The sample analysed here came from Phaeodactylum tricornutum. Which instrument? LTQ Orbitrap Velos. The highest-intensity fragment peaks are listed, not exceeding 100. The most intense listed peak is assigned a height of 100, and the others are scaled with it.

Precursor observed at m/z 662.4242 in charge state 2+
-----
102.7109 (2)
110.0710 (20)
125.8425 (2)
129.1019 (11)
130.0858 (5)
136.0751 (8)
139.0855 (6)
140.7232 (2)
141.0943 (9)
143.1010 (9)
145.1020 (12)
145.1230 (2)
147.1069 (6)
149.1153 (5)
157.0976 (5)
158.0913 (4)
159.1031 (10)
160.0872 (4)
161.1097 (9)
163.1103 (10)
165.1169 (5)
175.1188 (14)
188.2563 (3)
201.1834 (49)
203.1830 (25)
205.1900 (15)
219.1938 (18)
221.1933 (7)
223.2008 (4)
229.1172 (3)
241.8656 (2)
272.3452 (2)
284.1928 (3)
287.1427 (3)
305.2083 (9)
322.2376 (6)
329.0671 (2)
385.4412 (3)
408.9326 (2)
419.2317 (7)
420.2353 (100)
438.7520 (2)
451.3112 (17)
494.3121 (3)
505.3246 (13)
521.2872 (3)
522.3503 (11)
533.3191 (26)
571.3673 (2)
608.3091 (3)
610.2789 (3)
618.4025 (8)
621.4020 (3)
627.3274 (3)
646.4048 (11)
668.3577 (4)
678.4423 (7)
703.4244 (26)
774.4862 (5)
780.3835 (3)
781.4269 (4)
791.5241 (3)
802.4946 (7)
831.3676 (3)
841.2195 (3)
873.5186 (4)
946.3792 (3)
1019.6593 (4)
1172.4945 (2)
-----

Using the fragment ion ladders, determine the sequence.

Neutral precursor mass: 1322.834 Da, from m/z 662.4242 at charge 2+.

y ions, from the C-terminus, starting at water plus a proton (19.018):
y1 451.3112: +432.2934 = K(+304.21)
y2 522.3503: +71.0391 = A
y3 621.4020: +99.0517 = V
y4 678.4423: +57.0403 = G
y5 791.5241: +113.0818 = L/I
Spacing between the final y ion and MH+: 532.32 = a mass that would fit D + L/I, or E + V, or M + P, after taking off the terminal +304.21

b-ion series, N-terminus onward, starting at 1.007 (a proton):
b1 420.2353: +419.2280 = D with the terminal +304.21
b2 533.3191: +113.0838 = L/I
b3 646.4048: +113.0857 = L/I
b4 703.4244: +57.0196 = G
b5 802.4946: +99.0702 = V
b6 873.5186: +71.0240 = A
Gap between the last b ion and the whole peptide (MH+, less water): 432.31 = K(+304.21)

It matches [iTRAQ8plex]-DLLGVAK[iTRAQ8plex], which is 1322.838 Da by calculation. The masses do not tell L from I, so that choice is not read from the ladders.

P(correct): 99%
Annotation: 284.1928 is internal LLG, 305.2083 is intact tag, 420.2353 is b1, 451.3112 is y1, 505.3246 is a2, 522.3503 is y2, 533.3191 is b2, 618.4025 is a3, 621.4020 is y3, 646.4048 is b3, 678.4423 is y4, 703.4244 is b4, 774.4862 is y5-NH3, 791.5241 is y5, 802.4946 is b5, 873.5186 is b6